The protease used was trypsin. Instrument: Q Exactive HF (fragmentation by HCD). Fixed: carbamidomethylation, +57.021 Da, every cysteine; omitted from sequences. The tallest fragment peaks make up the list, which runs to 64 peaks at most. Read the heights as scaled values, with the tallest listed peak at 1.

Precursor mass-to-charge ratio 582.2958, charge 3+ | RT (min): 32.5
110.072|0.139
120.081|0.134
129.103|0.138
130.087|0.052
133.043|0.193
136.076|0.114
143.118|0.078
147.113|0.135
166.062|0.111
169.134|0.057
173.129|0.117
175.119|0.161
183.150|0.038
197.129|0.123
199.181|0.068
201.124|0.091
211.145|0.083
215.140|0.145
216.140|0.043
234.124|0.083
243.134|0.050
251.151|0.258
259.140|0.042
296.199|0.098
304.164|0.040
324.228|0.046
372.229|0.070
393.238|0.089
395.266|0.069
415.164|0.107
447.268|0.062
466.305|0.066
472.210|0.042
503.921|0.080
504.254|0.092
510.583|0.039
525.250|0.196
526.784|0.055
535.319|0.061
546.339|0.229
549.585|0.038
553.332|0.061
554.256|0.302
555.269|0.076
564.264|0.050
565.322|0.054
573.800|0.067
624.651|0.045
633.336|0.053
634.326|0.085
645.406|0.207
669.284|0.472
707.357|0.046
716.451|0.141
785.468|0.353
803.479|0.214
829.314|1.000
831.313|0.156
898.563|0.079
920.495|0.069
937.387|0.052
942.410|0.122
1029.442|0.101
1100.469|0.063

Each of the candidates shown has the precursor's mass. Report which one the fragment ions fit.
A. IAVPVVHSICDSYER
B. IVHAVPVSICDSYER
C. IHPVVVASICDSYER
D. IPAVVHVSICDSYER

Result: C, IHPVVVASICDSYER. The matched b and y ions number 10 for A, 10 for B, 15 for C and 11 for D.

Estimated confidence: 0.99
Fragment assignments:
110.07  imm H
133.04  imm C(cam)
136.08  imm Y
169.13  int(PV-CO)
173.13  int(SI-CO)
175.12  y1+
197.13  int(PV)
201.12  int(SI)
251.15  b2+
296.20  int(PVV)
304.16  y2+
393.24  b8-H2O++
395.27  int(PVVV)
415.16  y6++
447.27  b4+
466.31  int(PVVVA)
546.34  b5+
553.33  int(PVVVAS)
554.26  y4+
645.41  b6+
669.28  y5+
716.45  b7+
785.47  b8-H2O+
803.48  b8+
829.31  y6+
898.56  b9-H2O+
942.41  y7+
1029.44  y8+
1100.47  y9+